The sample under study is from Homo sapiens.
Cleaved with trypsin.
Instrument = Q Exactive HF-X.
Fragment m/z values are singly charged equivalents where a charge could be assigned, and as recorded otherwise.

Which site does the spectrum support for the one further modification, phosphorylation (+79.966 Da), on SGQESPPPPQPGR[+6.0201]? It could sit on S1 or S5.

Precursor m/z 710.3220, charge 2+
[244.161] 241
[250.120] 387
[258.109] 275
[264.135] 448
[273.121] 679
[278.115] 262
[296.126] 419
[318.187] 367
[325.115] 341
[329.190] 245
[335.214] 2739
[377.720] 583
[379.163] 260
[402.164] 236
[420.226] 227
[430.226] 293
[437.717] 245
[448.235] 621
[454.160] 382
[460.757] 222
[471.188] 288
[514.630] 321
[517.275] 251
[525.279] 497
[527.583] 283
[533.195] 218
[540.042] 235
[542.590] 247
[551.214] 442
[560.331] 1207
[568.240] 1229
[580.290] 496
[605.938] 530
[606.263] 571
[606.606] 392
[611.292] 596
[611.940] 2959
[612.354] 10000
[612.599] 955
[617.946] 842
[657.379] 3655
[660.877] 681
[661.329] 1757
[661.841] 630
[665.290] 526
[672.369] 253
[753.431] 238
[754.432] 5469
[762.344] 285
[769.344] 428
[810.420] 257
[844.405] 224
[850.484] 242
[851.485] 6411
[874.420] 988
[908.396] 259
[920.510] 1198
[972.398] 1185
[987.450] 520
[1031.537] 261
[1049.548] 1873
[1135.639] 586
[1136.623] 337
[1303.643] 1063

On the basis of b3 at 273.121 and b4 at 402.164, the site that fits is S5, not S1. Result: site S5, SGQES[+79.9663]PPPPQPGR[+6.0201].

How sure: 0.99
Peaks accounted for:
  258.109 QE internal
  273.121 b3
  318.187 y3-NH3
  329.190 y6++
  335.214 y3
  377.720 y7++
  402.164 b4
  420.226 PPPQ internal
  460.757 y9-H3PO4++
  471.188 b5-H3PO4
  517.275 PPPPQ internal
  525.279 y10-H3PO4++
  560.331 y5
  568.240 b6-H3PO4
  657.379 y6
  661.329 precursor-H3PO4++
  661.841 precursor-H3PO4++ M+1
  665.290 b7-H3PO4
  754.432 y7
  762.344 b8-H3PO4
  851.485 y8
  920.510 y9-H3PO4
  987.450 b10-H3PO4
  1049.548 y10-H3PO4